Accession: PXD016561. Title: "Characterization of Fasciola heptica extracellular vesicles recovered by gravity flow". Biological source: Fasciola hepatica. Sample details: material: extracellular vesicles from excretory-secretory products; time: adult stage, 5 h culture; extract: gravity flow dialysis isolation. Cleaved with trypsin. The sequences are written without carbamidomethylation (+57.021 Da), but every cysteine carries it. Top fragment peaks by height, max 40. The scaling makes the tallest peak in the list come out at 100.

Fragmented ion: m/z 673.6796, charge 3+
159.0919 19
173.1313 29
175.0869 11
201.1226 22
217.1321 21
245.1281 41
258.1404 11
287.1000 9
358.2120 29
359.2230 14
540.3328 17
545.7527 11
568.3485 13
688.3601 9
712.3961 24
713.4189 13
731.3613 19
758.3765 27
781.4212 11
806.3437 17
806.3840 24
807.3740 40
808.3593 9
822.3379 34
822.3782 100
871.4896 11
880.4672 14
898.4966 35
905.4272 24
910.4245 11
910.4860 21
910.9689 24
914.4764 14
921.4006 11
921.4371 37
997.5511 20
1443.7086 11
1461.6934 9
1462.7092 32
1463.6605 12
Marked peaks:
- 159.0919: imm. W
- 173.1313: a2
- 201.1226: b2
- 258.1404: y2-H2O
- 287.1000: GDN internal
- 358.2120: PFI internal
- 545.7527: y9-NH3++
- 568.3485: PFIPI internal
- 731.3613: y13++
- 822.3782: y7
- 921.4371: y8
- 1443.7086: y13-H2O
- 1461.6934: y13
Matches: {"TVPFIPISGWVGDNM[Oxidation]LEK": "uncertain"}